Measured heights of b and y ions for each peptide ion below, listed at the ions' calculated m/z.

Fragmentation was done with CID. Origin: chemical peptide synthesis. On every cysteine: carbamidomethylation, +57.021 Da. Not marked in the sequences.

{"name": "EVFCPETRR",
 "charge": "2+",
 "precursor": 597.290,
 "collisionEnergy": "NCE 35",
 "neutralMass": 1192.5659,
 "ms2": {"175.119": [9, "y1"], "229.118": [7, "b2"], "329.685": [6, "y5^2"], "331.220": [4, "y2"], "376.187": [6, "b3"], "409.701": [13, "y6^2"], "432.268": [33, "y3"], "483.235": [29, "y7^2"], "532.769": [100, "y8^2"], "536.217": [7, "b4"], "561.310": [3, "y4"], "658.363": [21, "y5"], "762.313": [9, "b6"], "818.394": [6, "y6"], "965.462": [4, "y7"], "1019.461": [22, "b8"], "1064.531": [1, "y8"]}}

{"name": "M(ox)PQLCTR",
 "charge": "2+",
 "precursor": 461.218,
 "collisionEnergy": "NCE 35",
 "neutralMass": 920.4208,
 "ms2": {"175.119": [11, "y1"], "245.095": [26, "b2"], "276.167": [47, "y2"], "339.174": [12, "y5^2"], "373.154": [22, "b3"], "387.700": [40, "y6^2"], "436.197": [66, "y3"], "486.238": [13, "b4"], "549.281": [100, "y4"], "646.269": [4, "b5"], "677.340": [79, "y5"], "747.316": [3, "b6"], "774.393": [23, "y6"]}}

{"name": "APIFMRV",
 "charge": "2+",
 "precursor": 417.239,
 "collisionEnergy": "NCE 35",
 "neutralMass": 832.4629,
 "ms2": {"169.097": [14, "b2"], "274.187": [3, "y2"], "282.181": [11, "b3"], "333.194": [21, "y5^2"], "358.699": [10, "b6^2"], "381.720": [100, "y6^2"], "405.228": [20, "y3"], "429.250": [4, "b4"], "552.296": [58, "y4"], "665.380": [42, "y5"], "716.391": [2, "b6"], "762.433": [2, "y6"]}}

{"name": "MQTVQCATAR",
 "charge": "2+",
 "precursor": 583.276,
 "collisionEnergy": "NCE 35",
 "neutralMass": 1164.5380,
 "ms2": {"175.119": [5, "y1"], "246.156": [8, "y2"], "260.106": [30, "b2"], "347.204": [14, "y3"], "361.154": [14, "b3"], "418.241": [8, "y4"], "453.727": [5, "y8^2"], "460.222": [11, "b4"], "517.756": [11, "y9^2"], "578.271": [14, "y5"], "706.330": [54, "y6"], "748.312": [3, "b6"], "805.398": [27, "y7"], "819.349": [8, "b7"], "906.446": [100, "y8"], "920.396": [5, "b8"], "991.434": [5, "b9"], "1034.505": [5, "y9"]}}

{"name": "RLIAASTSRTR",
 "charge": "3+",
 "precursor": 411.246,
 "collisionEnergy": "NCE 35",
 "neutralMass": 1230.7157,
 "ms2": {"175.119": [28, "y1"], "216.638": [1, "y3^2"], "227.660": [6, "b4^2"], "260.154": [10, "y4^2"], "263.179": [4, "b5^2"], "270.192": [7, "b2"], "276.167": [15, "y2"], "306.695": [7, "b6^2"], "310.677": [12, "y5^2"], "354.193": [15, "y6^2"], "357.219": [3, "b7^2"], "383.277": [22, "b3"], "389.712": [12, "y7^2"], "425.230": [17, "y8^2"], "432.268": [4, "y3"], "454.314": [53, "b4"], "478.785": [19, "b9^2"], "481.773": [76, "y9^2"], "519.300": [11, "y4"], "525.351": [53, "b5"], "529.309": [28, "b10^2"], "538.315": [100, "y10^2"], "612.383": [17, "b6"], "620.347": [6, "y5"], "707.379": [3, "y6"], "713.430": [3, "b7"], "778.417": [1, "y7"], "849.454": [3, "y8"]}}

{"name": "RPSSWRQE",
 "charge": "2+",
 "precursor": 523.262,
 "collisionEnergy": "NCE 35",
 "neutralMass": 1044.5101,
 "ms2": {"254.161": [22, "b2"], "276.119": [6, "y2"], "385.706": [100, "b6^2"], "428.225": [17, "b4"], "432.220": [11, "y3"], "445.212": [28, "y7^2"], "449.736": [89, "b7^2"], "614.305": [33, "b5"], "618.299": [6, "y4"], "705.331": [11, "y5"], "770.406": [11, "b6"], "792.363": [28, "y6"], "889.416": [72, "y7"]}}

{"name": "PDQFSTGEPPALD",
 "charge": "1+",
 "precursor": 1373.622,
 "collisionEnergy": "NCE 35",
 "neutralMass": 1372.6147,
 "ms2": {"488.214": [3, "b4"], "512.271": [100, "y5"], "698.336": [3, "y7"], "799.383": [6, "y8"], "862.358": [32, "b8"], "886.415": [6, "y9"], "959.411": [9, "b9"], "1033.484": [3, "y10"], "1056.463": [6, "b10"], "1127.500": [39, "b11"], "1161.542": [2, "y11"], "1240.584": [76, "b12"], "1276.569": [1, "y12"]}}

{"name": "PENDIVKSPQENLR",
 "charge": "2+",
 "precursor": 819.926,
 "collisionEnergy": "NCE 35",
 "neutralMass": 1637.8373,
 "ms2": {"288.203": [1, "y2"], "341.146": [10, "b3"], "402.246": [6, "y3"], "442.230": [3, "b8^2"], "456.173": [37, "b4"], "531.289": [3, "y4"], "554.785": [2, "b10^2"], "569.257": [21, "b5"], "592.343": [3, "y10^2"], "649.857": [5, "y11^2"], "659.347": [2, "y5"], "668.325": [27, "b6"], "706.878": [37, "y12^2"], "756.400": [73, "y6"], "771.400": [6, "y13^2"], "796.420": [19, "b7"], "843.432": [100, "y7"], "883.452": [12, "b8"], "971.527": [69, "y8"], "980.505": [19, "b9"], "1070.595": [53, "y9"], "1108.563": [11, "b10"], "1183.679": [15, "y10"], "1237.606": [5, "b11"], "1298.706": [4, "y11"], "1351.649": [1, "b12"], "1412.749": [2, "y12"], "1464.733": [2, "b13"]}}

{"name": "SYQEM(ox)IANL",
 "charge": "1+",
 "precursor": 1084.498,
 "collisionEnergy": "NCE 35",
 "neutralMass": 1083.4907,
 "ms2": {"379.161": [2, "b3"], "430.266": [1, "y4"], "508.204": [5, "b4"], "577.301": [10, "y5"], "655.239": [29, "b5"], "706.344": [7, "y6"], "768.323": [99, "b6"], "834.403": [14, "y7"], "839.360": [100, "b7"], "953.403": [81, "b8"]}}

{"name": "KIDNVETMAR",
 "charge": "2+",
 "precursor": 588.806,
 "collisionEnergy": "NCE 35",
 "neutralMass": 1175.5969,
 "ms2": {"175.119": [7, "y1"], "242.186": [5, "b2"], "246.156": [4, "y2"], "285.666": [2, "b5^2"], "304.147": [2, "y5^2"], "353.681": [1, "y6^2"], "357.213": [20, "b3"], "377.197": [5, "y3"], "400.711": [3, "b7^2"], "410.703": [2, "y7^2"], "466.231": [4, "b8^2"], "468.216": [2, "y8^2"], "471.256": [12, "b4"], "478.244": [31, "y4"], "501.750": [5, "b9^2"], "524.758": [9, "y9^2"], "570.325": [41, "b5"], "607.287": [60, "y5"], "699.367": [8, "b6"], "706.355": [22, "y6"], "800.415": [3, "b7"], "820.398": [52, "y7"], "931.455": [4, "b8"], "935.425": [100, "y8"], "1002.492": [10, "b9"], "1048.509": [59, "y9"]}}